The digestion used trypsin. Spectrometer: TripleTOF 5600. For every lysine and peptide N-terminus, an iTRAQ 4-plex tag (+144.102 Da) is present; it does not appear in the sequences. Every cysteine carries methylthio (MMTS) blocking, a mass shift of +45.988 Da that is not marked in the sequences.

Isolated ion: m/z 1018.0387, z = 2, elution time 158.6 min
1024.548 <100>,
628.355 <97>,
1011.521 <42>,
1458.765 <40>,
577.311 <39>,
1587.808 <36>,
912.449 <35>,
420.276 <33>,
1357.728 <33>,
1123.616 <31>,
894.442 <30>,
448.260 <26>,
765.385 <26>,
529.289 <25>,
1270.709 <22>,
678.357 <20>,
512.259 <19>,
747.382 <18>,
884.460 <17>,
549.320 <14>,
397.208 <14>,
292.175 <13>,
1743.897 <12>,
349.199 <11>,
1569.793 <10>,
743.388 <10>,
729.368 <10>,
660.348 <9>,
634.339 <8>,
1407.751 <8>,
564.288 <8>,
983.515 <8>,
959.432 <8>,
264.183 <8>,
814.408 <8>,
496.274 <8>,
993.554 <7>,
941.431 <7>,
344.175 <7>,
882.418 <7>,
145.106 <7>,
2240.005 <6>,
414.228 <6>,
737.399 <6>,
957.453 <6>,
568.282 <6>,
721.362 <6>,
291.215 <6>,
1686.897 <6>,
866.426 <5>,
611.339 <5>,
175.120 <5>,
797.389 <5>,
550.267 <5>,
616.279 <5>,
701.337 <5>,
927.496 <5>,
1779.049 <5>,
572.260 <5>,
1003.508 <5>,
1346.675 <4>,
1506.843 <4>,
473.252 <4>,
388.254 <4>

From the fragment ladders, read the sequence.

Charge 2+ and m/z 1018.0387 put the neutral mass of the precursor at 2034.063 Da.

y-ion series, C-terminus onward, starting at 19.018 (water plus a proton):
y1 175.120: +156.102 = R
y 529.289: +354.169 = a stretch of undetermined residues
y 628.355: +99.066 = V
y 743.388: +115.033 = D
y 814.408: +71.020 = A
y 927.496: +113.088 = L/I
y 1024.548: +97.052 = P
y 1123.616: +99.068 = V
y 1357.728: +234.112 = maybe A + Y, or F + S, or H + P; order not shown
y 1458.765: +101.037 = T
y 1587.808: +129.043 = E
y 1743.897: +156.089 = maybe R, or G + V; order not shown
End of the y ladder to MH+: 291.17 = F with the terminal +144.10

b-ion ladder, read starting at the N-terminus, from a single proton (1.007):
b1 292.175: +291.168 = F with the terminal +144.10
b2 349.199: +57.024 = G
b3 448.260: +99.061 = V
b4 577.311: +129.051 = E
b5 678.357: +101.046 = T
b6 765.385: +87.028 = S
b7 912.449: +147.064 = F
b8 1011.521: +99.072 = V

That gives FGVETSFVPLADV[gap 354.169]R; these steps do not settle the rest. Mass does not tell L from I, so L stands for either.

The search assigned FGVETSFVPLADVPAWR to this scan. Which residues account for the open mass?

Gap 354.169 -> PAW (354.169)
Whole peptide: calculated 2034.070 Da, measured 2034.063.

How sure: very high, 99%
Labelled peaks:
ion	m/z
y1	175.120
a1	264.183
b1	292.175
y2-NH3	344.175
b2	349.199
PLAD internal	397.208
a3	420.276
b3	448.260
PLADV internal	496.274
y4-NH3	512.259
y4	529.289
b4	577.311
y5-NH3	611.339
y5	628.355
b5-H2O	660.348
b5	678.357
y13-NH3++	721.362
y6	743.388
b6-H2O	747.382
b6	765.385
y7-NH3	797.389
y7	814.408
a7	884.460
b7-H2O	894.442
b7	912.449
y8	927.496
b8	1011.521
y9	1024.548
y10	1123.616
y11	1270.709
y12	1357.728
b12	1407.751
y13	1458.765
y14-H2O	1569.793
y14	1587.808
y15	1686.897
y16	1743.897